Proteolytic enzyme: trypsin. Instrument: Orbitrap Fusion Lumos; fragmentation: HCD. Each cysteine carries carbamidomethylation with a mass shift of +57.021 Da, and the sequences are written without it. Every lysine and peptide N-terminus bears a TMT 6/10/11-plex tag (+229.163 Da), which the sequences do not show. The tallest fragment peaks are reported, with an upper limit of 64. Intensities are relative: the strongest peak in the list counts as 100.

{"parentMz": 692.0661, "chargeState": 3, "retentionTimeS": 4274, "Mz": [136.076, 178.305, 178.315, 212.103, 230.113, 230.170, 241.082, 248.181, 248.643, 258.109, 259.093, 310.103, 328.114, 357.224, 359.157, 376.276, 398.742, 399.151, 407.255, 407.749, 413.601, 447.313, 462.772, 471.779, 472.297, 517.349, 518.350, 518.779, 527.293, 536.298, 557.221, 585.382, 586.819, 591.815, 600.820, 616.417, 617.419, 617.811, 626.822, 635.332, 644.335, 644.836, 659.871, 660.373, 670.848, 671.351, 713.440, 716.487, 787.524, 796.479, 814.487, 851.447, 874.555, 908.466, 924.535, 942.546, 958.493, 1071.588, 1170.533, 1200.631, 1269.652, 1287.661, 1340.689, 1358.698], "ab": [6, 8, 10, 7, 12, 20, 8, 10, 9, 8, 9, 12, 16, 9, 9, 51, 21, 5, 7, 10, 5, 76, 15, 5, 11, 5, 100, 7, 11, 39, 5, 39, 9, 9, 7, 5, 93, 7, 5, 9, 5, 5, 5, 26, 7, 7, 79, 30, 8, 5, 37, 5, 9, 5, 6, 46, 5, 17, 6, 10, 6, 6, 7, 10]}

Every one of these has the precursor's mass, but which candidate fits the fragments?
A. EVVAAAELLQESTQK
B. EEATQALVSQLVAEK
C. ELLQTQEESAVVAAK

Final answer: C, ELLQTQEESAVVAAK.

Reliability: 99%
Explained peaks:
212.103	internal-QT-H2O
230.113	internal-QT
230.170	intact tag
241.082	internal-EE-H2O
258.109	internal-QE
259.093	internal-EE
359.157	internal-TQE
376.276	y(1)+
447.313	y(2)+
472.297	b(2)+
518.350	y(3)+
585.382	b(3)+
617.419	y(4)+
713.440	b(4)+
716.487	y(5)+
787.524	y(6)+
796.479	b(5)-H2O+
814.487	b(5)+
874.555	y(7)+
924.535	b(6)-H2O+
942.546	b(6)+
1071.588	b(7)+
1200.631	b(8)+
1269.652	b(9)-H2O+
1287.661	b(9)+
1340.689	b(10)-H2O+
1358.698	b(10)+